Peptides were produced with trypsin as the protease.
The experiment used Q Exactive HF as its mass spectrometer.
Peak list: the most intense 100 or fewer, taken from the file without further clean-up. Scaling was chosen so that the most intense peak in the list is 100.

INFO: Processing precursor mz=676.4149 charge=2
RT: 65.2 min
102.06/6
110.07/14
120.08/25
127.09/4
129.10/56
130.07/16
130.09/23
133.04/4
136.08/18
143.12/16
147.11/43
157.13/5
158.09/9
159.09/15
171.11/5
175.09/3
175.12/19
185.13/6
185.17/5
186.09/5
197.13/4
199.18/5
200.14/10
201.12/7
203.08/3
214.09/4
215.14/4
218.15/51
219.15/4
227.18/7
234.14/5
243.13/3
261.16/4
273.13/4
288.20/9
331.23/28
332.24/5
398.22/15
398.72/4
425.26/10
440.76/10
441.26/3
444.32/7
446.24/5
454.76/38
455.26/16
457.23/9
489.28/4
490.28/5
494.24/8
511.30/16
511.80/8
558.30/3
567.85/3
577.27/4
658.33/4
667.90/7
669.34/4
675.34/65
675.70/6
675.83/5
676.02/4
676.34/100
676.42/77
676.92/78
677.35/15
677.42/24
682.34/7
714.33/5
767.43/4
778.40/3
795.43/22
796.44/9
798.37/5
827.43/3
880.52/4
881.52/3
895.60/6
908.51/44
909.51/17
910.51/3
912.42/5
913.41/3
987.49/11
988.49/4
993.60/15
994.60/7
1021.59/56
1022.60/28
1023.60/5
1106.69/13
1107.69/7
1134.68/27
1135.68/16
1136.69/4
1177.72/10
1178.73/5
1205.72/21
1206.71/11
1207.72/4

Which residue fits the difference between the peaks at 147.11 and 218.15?
The gap comes to 71.04. The residue that fits is alanine (A), residue mass 71.04.

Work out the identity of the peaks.
147.11 y1, 218.15 y2, 331.23 y3, 444.32 y4, 895.60 y8, 457.23 b3, 682.34 b5, 795.43 b6, 398.22 b6(2+), 908.51 b7, 454.76 b7(2+), 1021.59 b8, 511.30 b8(2+), 1134.68 b9, 567.85 b9(2+), 1205.72 b10, 129.10 y1-H2O, 130.09 y1-NH3, 200.14 y2-H2O, 201.12 y2-NH3, 778.40 b6-NH3, 446.24 b7-NH3(2+), 273.13 a2, 767.43 a6, 880.52 a7, 993.60 a8, 1106.69 a9, 1177.72 a10, 667.90 p-NH3(2+), 157.13 internal LA-CO, 185.13 internal LA, 199.18 internal IL-CO, 227.18 internal IL, 159.09 W immonium, 219.15 y2+i, 332.24 y3+i, 398.72 b6(2+)+i, 455.26 b7(2+)+i, 511.80 b8(2+)+i, 796.44 b6+i, 881.52 a7+i, 909.51 b7+i, 910.51 b7+2i, 994.60 a8+i, 1022.60 b8+i, 1023.60 b8+2i, 1107.69 a9+i, 1135.68 b9+i, 1136.69 b9+2i, 1178.73 a10+i, 1206.71 b10+i, 1207.72 b10+2i

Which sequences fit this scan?
NWRPQILILAK [near certain, 99%]

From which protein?
Solute carrier family 12 member 6 (A0A7M7ITQ9), residues 720 to 730; number of other genes with the same peptide: 5.

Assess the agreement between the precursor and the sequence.
A theoretical m/z of 676.4141 puts the error at +1.2 ppm.

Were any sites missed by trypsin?
None.

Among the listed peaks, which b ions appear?
b3, b5, b6, b7, b8, b9 and b10.